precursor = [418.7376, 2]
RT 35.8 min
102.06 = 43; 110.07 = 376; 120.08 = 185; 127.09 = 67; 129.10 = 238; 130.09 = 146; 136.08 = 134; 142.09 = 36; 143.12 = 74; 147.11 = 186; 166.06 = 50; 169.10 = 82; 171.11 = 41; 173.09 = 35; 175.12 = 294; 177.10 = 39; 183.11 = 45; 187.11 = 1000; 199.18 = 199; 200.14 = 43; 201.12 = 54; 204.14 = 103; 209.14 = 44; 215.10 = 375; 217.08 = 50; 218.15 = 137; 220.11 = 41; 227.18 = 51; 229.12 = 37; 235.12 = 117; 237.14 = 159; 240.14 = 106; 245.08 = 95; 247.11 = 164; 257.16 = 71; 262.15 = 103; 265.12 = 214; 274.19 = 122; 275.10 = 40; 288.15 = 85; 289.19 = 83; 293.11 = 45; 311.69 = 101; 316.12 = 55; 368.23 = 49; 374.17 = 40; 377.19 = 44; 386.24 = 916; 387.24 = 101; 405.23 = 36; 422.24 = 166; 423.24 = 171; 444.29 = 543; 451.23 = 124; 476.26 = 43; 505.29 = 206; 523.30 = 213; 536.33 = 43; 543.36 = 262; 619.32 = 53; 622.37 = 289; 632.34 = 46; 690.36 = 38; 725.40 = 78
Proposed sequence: TVKGEFR [25%]; else EYVGIVR at M+1 [20%]
More than one peptide fits the precursor and some of the fragments.
Interpreted peaks, assuming the first: 102.06 immonium E, 120.08 immonium F, 175.12 y1, 183.11 b2-H2O, 201.12 b2, 368.23 b4-H2O, 386.24 b4, 451.23 y3, 619.32 y5-NH3

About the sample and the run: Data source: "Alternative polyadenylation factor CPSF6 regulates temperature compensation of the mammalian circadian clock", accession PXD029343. The sample material stems from Homo sapiens. Sample details: strain: U-2 OS; material: cells. The peptides result from digestion with trypsin. Data were collected with HCD fragmentation on Q Exactive HF.